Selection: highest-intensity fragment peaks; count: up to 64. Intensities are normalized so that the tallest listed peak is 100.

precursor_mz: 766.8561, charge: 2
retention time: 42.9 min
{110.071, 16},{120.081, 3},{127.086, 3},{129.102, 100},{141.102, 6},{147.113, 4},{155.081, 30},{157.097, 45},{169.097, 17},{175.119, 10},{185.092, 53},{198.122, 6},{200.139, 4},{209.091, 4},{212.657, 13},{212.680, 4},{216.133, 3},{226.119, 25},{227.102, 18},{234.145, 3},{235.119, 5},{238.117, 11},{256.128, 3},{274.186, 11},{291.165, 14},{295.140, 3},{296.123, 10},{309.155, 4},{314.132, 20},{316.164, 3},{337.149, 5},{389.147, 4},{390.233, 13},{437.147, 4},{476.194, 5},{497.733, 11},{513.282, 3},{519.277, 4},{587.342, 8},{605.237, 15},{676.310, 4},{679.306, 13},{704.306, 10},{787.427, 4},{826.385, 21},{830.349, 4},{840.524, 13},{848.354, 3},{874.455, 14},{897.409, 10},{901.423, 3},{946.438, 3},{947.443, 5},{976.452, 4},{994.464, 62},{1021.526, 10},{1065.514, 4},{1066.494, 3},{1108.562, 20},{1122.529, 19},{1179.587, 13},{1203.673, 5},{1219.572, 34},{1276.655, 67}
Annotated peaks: y1 at 147.11 | y2 at 234.15 | y3 at 291.17 | y4 at 390.23 | y5 at 519.28 | y6 at 679.31 | y7 at 826.39 | y8 at 897.41 | y9 at 994.46 | y9++ at 497.73 | y10 at 1065.51 | y11 at 1122.53 | y12 at 1219.57 | b2 at 185.09 | b3 at 314.13 | y1-H2O at 129.10 | y2-H2O at 216.13 | y9-H2O at 976.45 | b3-H2O at 296.12 | a2 at 157.10 | internal PG-CO at 127.09 | internal AP-CO at 141.10 | internal PG at 155.08 | internal AP at 169.10 | internal PE-H2O at 209.09 | internal PGA at 226.12 | internal PE at 227.10 | internal PAF at 316.16 | internal C(+57.02)EV at 389.15 | internal FC(+57.02)E at 437.15 | internal PAFC(+57.02) at 476.19 | internal PAFC(+57.02)E at 605.24 | internal PAFC(+57.02)EV at 704.31 | imm. F at 120.08
Peptide: SPEPGAPAFC(+57.02)EVGSK
Posterior probability: 0.99
Formula: C66H101N17O23S
Source protein: Biotin carboxyl carrier protein of acetyl-CoA carboxylase (HYPDE_27673, N0B159)
Position in protein: 101-115
Measured neutral mass: 1531.698 Da
Residues the ladder does not order: S1-P2

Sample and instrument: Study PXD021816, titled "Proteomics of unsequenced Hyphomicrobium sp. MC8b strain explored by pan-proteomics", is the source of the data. Source organism: Hyphomicrobium sp. MC8b. Experimental condition: strain: MC8b; material: cells; medium: mineral minimal medium; time: exponential phase; genome: PRJEB40967. Cleaved with trypsin. Measurements were performed with Q Exactive HF as the instrument.